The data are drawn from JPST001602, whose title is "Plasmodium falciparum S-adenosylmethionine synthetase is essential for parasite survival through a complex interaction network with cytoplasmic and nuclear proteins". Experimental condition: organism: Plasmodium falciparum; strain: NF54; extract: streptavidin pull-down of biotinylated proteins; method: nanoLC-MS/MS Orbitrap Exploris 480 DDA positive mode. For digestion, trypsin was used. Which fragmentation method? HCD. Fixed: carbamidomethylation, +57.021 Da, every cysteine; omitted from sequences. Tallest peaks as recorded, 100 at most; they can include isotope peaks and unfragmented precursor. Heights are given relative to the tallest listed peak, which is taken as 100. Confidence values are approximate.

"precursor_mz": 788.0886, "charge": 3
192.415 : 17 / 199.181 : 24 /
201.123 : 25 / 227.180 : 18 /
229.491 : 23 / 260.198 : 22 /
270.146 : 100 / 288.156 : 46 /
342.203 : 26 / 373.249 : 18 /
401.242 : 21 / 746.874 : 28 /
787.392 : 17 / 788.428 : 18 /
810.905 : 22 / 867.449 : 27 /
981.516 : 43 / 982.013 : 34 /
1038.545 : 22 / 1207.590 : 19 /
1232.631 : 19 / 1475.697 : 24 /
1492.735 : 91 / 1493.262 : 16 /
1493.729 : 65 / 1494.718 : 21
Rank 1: SSLIIDIKPYGENTDLDEVLK (0.90)
Modifications: none
Elemental formula: C105H172N24O37
Theoretical neutral mass: 2361.2315 Da
Intensity explained: 76%
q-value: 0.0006
Order not fixed by the main ion series: S1-L3, I5-D6, P9-Y10, G11-V19, L20-K21
Explained peaks:
* 201.123 = internal SL
* 260.198 = y2
* 270.146 = b3-H2O
* 288.156 = b3
* 342.203 = internal IID
* 373.249 = a4
* 401.242 = b4
* 746.874 = y13++
* 810.905 = y14++
* 867.449 = y15++
* 981.516 = y17++
* 982.013 = y17++ M+1
* 1232.631 = y11
* 1475.697 = y13-NH3
* 1492.735 = y13
* 1493.729 = y13 M+1